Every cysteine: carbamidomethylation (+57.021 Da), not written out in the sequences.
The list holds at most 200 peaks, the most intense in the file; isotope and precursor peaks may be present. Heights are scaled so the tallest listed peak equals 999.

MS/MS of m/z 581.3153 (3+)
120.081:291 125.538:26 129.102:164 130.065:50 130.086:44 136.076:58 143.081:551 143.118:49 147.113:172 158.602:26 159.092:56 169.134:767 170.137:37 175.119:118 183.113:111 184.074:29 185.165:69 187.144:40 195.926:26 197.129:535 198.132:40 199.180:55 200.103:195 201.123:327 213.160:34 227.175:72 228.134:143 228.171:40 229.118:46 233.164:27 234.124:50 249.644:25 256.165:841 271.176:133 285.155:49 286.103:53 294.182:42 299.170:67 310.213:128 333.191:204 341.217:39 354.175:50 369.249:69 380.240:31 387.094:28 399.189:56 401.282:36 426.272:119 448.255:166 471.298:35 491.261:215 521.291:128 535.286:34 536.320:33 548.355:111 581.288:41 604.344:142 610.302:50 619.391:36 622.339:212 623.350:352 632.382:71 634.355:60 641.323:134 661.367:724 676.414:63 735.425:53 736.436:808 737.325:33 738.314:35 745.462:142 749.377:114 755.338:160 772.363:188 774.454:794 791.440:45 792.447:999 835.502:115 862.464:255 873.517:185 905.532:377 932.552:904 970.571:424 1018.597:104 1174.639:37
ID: LNNGLEMPVLGLGTWK, confident
PTMs: none; Chemical formula: C79H128N20O22S; Matched intensity: 27%; Backbone bonds with an ion: 10 of 15; Order taken from the database: L1-N2, N3-E6, G13-T14
Peaks accounted for: 129.102: y1-H2O, 130.086: y1-NH3, 147.113: y1, 159.092: immonium W, 228.134: b2, 285.155: int NGL, 310.213: int PVL, 333.191: y2, 341.217: int LGLG, 491.261: y4, 604.344: y5, 641.323: b6, 661.367: y6, 755.338: b7-NH3, 772.363: b7, 774.454: y7, 873.517: y8, 970.571: y9

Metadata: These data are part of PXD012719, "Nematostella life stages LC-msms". This sample is of Nematostella vectensis origin. The study compares proteomes, especially toxin abundances, across life stages of the sea anemone Nematostella vectensis. Unfertilized eggs (4 replicates) were re-run separately from other stages to avoid carry-over of abundant adult toxins, and one adult female sample was re-run for comparability with the earlier dataset. Digest: trypsin. Instrument of acquisition: Q Exactive. Fragment m/z values are singly charged equivalents where a charge could be assigned, and as recorded otherwise.